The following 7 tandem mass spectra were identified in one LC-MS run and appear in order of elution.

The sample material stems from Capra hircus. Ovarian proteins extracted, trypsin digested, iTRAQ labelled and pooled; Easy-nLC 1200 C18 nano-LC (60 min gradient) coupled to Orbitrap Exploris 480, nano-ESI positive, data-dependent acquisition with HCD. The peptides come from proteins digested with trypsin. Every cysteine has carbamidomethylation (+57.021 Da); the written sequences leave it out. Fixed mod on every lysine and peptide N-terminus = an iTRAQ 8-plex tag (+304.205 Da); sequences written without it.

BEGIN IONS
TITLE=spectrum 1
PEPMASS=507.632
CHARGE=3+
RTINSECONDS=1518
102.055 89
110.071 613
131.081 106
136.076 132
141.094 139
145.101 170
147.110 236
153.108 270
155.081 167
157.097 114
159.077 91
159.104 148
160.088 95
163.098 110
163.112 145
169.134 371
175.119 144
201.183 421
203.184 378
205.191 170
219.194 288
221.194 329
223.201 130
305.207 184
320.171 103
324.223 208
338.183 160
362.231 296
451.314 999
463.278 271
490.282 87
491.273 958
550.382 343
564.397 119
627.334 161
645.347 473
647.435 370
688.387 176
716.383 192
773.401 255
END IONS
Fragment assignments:
y1+ +K	451.314
y2+ +V	550.382
y3+ +P	647.435
y3++	324.223
b1+ +G	362.231
b2+ +E	491.273
b4+ +PG	645.347
b5+ +A	716.383
b6+ +G	773.401
b4-H2O+	627.334
a2+	463.278
a5+	688.387
PG internal	155.081
imm E	102.055
Proposed sequence: GEPGAGTPVK - confident

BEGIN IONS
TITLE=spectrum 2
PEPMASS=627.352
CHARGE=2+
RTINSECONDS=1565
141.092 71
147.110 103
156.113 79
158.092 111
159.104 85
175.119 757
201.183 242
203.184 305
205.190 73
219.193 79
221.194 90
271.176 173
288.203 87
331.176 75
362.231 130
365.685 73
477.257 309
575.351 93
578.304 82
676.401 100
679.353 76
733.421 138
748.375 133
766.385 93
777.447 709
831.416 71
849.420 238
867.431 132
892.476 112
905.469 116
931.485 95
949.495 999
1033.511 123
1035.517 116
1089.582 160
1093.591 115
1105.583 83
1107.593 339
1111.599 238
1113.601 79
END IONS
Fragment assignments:
y1+ +R	175.119
y2+ +L	288.203
y5+ +STV	575.351
y6+ +T	676.401
y7+ +T	777.447
y8+ +D	892.476
b1+ +G	362.231
b2+ +D	477.257
b3+ +T	578.304
b4+ +T	679.353
b5+ +S	766.385
b6+ +T	867.431
y1-NH3+	158.092
y2-NH3+	271.176
b5-H2O+	748.375
b6-H2O+	849.420
Proposed sequence: GDTTSTVLR - confident

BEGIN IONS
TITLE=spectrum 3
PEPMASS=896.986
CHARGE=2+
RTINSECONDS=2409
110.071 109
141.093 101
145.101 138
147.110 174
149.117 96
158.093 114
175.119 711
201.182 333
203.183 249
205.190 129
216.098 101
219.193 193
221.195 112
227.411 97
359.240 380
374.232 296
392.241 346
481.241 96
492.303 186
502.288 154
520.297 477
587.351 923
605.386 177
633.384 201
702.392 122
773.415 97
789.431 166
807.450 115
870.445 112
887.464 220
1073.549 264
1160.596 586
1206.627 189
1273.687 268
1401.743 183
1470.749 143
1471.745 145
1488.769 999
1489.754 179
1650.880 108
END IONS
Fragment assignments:
y1+ +R	175.119
y3+ +AL	359.240
y5+ +VE	587.351
y7+ +AD	773.415
y8+ +N	887.464
y10+ +SV	1073.549
y11+ +S	1160.596
y12+ +I	1273.687
y13+ +Q	1401.743
b1+ +S	392.241
b2+ +Q	520.297
b3+ +I	633.384
b5+ +SS	807.450
b9+	1206.627
y1-NH3+	158.093
y8-NH3+	870.445
b2-H2O+	502.288
b5-H2O+	789.431
b12-NH3+	1488.769
a2+	492.303
a3+	605.386
Proposed sequence: SQISSVNADVEALR - confident

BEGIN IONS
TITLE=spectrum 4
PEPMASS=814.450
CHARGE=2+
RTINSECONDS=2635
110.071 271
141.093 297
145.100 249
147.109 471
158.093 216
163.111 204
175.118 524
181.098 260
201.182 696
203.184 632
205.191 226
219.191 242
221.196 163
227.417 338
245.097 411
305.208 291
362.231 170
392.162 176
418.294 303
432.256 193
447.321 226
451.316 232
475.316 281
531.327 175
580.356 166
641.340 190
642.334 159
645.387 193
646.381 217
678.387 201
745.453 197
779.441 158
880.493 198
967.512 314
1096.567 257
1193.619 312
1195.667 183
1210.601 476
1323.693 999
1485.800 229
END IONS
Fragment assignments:
y1+ +R	175.118
y4+ +LGS	432.256
y5+ +V	531.327
y6+ +F	678.387
y7+ +T	779.441
y8+ +T	880.493
y9+ +S	967.512
y10+ +E	1096.567
y11+ +N	1210.601
b1+ +L	418.294
y1-NH3+	158.093
Proposed sequence: LNESTTFVLGSR - confident

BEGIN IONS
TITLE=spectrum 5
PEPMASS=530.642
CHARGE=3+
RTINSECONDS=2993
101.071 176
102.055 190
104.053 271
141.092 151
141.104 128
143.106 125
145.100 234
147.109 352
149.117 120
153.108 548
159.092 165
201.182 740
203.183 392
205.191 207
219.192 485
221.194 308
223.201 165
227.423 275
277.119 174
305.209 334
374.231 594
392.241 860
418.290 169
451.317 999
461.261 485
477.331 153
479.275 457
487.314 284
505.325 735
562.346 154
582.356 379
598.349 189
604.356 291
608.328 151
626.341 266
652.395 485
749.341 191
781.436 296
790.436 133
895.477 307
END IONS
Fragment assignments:
y1+ +K	451.317
y2+ +M	582.356
b1+ +S	392.241
b2+ +I	505.325
b3+ +F	652.395
b4+ +E	781.436
b5+ +N	895.477
b2-H2O+	487.314
a2+	477.331
FE internal	277.119
imm E	102.055
imm M	104.053
cleaved tag	305.209
Proposed sequence: SIFENLMK - confident

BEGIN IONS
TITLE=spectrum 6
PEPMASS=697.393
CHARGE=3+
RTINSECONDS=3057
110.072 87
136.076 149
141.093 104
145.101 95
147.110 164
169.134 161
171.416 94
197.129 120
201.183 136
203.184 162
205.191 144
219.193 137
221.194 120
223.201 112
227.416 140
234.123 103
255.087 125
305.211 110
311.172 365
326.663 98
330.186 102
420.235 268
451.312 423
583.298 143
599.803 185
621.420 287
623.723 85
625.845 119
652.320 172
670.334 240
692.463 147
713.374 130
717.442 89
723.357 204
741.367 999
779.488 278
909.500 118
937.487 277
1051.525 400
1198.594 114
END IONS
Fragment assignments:
y1+ +K	451.312
y3+ +GL	621.420
y4+ +A	692.463
y5+ +S	779.488
b1+ +D	420.235
b2+ +Y	583.298
b3+ +S	670.334
b4+ +A	741.367
b6+ +PV	937.487
b7+ +N	1051.525
b8+ +F	1198.594
b3-H2O+	652.320
b4-H2O+	723.357
a4+	713.374
PVN internal	311.172
imm Y	136.076
cleaved tag	305.211
Proposed sequence: DYSAPVNFISAGLK - confident

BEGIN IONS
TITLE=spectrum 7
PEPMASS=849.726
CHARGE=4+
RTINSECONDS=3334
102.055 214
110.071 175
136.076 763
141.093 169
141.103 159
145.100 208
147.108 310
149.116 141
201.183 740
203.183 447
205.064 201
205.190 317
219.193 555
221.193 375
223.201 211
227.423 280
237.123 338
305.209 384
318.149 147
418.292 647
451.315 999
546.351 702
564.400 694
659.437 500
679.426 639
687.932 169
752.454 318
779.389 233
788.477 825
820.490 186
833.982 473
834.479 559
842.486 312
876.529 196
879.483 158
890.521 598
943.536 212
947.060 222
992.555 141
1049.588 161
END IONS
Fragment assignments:
y1+ +K	451.315
y2+ +L	564.400
y3+ +D	679.426
y4+ +Y	842.486
y5+ +T	943.536
b1+ +L	418.292
b2+ +Q	546.351
b3+ +L	659.437
b4+ +E	788.477
b7++ +PGK	687.932
b8++ +E	752.454
b9++ +Y	833.982
b10++ +L	890.521
b11++ +I	947.060
M(+15.99)G internal	205.064
IM(+15.99)G internal	318.149
PGKEY internal	879.483
imm E	102.055
imm Y	136.076
cleaved tag	305.209
b9++ isotope	834.479
Proposed sequence: LQLEPGKEYLIM(+15.99)GLDGATYDLK - confident